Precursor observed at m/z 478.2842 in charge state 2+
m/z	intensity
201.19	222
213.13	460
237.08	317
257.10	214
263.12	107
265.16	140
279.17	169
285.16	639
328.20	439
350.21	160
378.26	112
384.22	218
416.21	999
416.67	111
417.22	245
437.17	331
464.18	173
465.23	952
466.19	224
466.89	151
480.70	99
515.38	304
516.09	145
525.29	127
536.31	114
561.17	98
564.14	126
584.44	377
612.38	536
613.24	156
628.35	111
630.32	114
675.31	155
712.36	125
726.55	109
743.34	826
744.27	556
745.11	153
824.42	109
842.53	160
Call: LVDIVHFL
Estimated confidence: very strong, 99%
Elemental formula: C47H74N10O11
Theoretical neutral mass: 954.5539 Da
Backbone bonds with an ion: 7 of 7
Measured neutral mass: 954.554 Da
Specificity: one end was not made by the enzyme
Order not shown by the fragments: none
Assignments:
213.13: b2+
279.17: y2+
328.20: b3+
416.21: y3+
515.38: y4+
628.35: y5+
743.34: y6+
824.42: b7+
842.53: y7+

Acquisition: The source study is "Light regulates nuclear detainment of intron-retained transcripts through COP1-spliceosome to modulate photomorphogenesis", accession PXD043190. The sample was sourced from Arabidopsis thaliana. The sample: genotype: DCS6 overexpression (YFP tag); treatment: immunoprecipitation bait DCS6 (YFP tag). The proteins underwent trypsin digestion. Fragment spectra were generated by HCD and measured on Orbitrap Fusion. Fragment m/z values are accurate only to about 0.5.